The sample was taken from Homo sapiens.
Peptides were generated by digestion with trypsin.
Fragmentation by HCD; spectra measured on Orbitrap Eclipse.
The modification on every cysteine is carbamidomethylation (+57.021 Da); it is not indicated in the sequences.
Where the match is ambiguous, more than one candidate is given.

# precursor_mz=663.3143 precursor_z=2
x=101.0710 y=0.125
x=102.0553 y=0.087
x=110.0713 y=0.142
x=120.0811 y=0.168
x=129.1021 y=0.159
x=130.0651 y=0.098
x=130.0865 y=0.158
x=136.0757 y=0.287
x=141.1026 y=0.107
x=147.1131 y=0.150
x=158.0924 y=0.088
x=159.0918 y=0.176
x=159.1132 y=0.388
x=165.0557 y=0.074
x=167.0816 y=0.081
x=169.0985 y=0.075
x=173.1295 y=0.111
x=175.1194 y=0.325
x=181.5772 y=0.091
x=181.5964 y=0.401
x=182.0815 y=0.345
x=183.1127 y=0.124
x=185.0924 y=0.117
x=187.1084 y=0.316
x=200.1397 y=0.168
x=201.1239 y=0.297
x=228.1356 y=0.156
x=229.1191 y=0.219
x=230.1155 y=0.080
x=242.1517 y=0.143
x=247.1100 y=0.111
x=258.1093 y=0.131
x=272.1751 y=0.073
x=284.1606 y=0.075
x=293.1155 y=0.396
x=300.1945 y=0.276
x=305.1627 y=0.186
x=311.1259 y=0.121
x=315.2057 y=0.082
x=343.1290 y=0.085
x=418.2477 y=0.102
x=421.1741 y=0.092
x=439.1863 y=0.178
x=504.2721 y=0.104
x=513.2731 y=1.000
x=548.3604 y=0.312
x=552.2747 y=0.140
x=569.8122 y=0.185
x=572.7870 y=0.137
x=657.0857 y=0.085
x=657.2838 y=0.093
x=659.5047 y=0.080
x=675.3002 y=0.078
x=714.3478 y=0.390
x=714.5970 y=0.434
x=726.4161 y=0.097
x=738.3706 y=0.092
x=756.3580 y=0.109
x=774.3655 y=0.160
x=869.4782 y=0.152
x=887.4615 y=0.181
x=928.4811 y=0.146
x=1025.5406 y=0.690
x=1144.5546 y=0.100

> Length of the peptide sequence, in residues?
Number of residues: 12.

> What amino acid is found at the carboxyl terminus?
Y (tyrosine).

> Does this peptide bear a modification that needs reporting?
No, none to report.

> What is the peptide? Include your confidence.
VQSGSESVIQEY - 99%

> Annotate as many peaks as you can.
ion	m/z
Q immonium	101.0710
E immonium	102.0553
Y immonium	136.0757
y1	182.0815
a2	200.1397
b2	228.1356
y2-H2O	293.1155
internal-SVI	300.1945
y2	311.1259
y3-H2O	421.1741
y3	439.1863
y4	552.2747
b7-H2O	657.2838
b7	675.3002
y6	738.3706
b8-H2O	756.3580
b8	774.3655
b9	887.4615
b11	1144.5546